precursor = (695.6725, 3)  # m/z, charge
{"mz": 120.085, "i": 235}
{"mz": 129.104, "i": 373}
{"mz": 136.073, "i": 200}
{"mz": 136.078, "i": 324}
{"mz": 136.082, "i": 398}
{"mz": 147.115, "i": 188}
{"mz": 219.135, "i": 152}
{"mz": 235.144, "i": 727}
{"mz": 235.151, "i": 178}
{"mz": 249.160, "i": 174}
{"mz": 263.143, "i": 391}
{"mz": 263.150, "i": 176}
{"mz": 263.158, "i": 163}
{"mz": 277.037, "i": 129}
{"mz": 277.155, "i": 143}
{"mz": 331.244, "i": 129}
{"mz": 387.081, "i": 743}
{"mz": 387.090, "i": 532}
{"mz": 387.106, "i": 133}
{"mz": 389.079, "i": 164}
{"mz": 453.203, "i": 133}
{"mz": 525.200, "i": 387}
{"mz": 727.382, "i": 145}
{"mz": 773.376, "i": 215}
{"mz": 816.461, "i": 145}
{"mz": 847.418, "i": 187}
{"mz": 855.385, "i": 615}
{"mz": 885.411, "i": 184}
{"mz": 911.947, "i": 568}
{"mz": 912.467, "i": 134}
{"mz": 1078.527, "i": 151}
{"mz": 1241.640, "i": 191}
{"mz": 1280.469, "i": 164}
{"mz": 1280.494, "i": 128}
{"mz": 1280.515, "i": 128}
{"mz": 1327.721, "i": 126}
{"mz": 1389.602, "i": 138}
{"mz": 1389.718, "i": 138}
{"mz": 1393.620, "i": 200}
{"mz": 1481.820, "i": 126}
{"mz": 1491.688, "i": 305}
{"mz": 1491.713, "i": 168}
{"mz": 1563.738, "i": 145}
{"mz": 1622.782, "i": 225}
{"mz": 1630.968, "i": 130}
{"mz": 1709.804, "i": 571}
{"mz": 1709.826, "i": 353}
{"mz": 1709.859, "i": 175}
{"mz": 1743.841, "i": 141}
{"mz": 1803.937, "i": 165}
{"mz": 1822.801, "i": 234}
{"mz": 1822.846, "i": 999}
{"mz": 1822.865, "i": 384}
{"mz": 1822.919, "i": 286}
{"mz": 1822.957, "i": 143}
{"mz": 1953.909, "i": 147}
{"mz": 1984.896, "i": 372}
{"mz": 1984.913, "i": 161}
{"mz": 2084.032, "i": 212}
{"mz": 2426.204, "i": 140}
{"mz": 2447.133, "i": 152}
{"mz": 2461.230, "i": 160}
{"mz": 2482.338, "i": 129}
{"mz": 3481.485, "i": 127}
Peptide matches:
1) VYLSMSYYFDRDDVALK | probable
Formula: C96H141N21O29S | Calculated mass: 2083.9925 Da | Mass error: +1.5 ppm | Intensity explained: 33% | Backbone bonds with an ion: 8 of 16 | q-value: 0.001 | Protein match: Ferritin heavy chain (FTH1, P02794) | Protein positions: 34-50 | Protein's organism: Homo sapiens | Residues the ladder does not order: V1-Y2, S6-Y7, Y8-D10, R11-V14, A15-L16
Peak identities: {"y1 +K": 147.115, "y3 +AL": 331.244, "y7": 816.461, "y10 +YFD": 1241.640, "y12 +SY": 1491.713, "y13 +M": 1622.782, "y14 +S": 1709.804, "y14++": 855.385, "y15 +L": 1822.865, "y15++": 911.947, "b2 +VY": 263.143, "y1-H2O": 129.104, "a2": 235.144, "imm(F)": 120.085, "imm(Y)": 136.078}

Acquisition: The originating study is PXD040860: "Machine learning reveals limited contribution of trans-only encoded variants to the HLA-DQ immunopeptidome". The sample was obtained from Homo sapiens. Recorded for this sample: run type: fraction series; strain: IHW09084; material: HLA-homozygous B lymphoblastoid cells; medium: RPMI with 15% fetal bovine serum and sodium pyruvate; extract: HLA-DQ-bound peptides (SPVL3 antibody affinity eluate); fraction: RP-HPLC fraction 24. Digestion: none; peptides measured without protease treatment. What were the spectra measured on? TripleTOF 5600.